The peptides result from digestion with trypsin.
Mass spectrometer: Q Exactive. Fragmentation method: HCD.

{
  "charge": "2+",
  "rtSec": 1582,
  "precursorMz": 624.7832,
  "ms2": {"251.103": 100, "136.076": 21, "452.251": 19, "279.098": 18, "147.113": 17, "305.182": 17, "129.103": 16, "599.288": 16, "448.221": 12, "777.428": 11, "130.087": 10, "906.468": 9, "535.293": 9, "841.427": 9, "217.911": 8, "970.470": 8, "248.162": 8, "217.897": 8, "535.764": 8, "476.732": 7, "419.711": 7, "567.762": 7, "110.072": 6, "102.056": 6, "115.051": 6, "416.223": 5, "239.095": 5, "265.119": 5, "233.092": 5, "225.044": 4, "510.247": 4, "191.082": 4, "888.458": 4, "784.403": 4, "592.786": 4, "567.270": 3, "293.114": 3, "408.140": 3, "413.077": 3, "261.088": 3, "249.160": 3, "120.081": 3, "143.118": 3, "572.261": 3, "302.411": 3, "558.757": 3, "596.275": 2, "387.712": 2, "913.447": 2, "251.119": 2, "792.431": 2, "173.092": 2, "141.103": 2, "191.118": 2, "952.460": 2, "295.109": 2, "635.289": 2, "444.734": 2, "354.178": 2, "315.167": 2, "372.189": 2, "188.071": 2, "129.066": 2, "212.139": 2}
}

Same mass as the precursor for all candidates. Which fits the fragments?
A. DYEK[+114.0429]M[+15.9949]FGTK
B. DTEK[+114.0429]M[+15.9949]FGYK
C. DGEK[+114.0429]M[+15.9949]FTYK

Answer: A

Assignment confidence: 99%
Peak assignments: 102.06: imm. E | 120.08: imm. F | 129.10: y1-18 | 130.09: y1-17 | 136.08: imm. Y | 147.11: y1 | 248.16: y2 | 251.10: a2 | 261.09: b2-18 | 265.12: int YE-28 | 279.10: b2 | 293.11: int YE | 305.18: y3 | 354.18: int EK[+114.0429]-18 | 372.19: int EK[+114.0429] | 408.14: b3 | 452.25: y4 | 476.73: y7-18^2 | 535.29: y5-64 | 558.76: y8-17^2 | 567.27: y8^2 | 592.79: prec-64^2 | 599.29: y5 | 777.43: y6-64 | 841.43: y6 | 906.47: y7-64 | 952.46: y7-18 | 970.47: y7